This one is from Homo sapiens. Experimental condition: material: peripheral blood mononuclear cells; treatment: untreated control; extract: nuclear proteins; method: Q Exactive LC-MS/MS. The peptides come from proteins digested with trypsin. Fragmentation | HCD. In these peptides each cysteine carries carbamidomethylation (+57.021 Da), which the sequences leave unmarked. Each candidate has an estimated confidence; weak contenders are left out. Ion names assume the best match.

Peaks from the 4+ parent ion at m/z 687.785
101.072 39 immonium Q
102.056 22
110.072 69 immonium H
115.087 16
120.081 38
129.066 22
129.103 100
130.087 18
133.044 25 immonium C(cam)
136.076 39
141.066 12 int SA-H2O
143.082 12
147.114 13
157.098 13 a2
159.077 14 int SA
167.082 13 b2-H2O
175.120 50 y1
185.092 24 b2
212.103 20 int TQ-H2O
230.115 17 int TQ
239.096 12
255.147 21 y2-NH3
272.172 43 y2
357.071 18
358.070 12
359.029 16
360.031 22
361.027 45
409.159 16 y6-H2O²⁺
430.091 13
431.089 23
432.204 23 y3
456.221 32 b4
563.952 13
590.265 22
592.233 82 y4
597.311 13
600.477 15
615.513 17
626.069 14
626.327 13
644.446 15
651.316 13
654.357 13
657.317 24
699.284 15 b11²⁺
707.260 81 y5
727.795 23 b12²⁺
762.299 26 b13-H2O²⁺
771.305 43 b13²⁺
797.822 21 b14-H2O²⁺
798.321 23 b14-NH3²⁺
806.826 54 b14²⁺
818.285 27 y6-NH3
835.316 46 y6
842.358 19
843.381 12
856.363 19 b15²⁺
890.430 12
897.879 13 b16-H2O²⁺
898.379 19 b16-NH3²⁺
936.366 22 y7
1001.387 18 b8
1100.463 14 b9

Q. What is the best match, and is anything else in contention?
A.
- SPRDPCQCVCHGSAVTTQDCCPR [very strong, 99%]

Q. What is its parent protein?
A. Perforin-1 (PRF1, P14222), residues 388 to 410.

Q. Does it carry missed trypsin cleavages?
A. n = 1; after R3.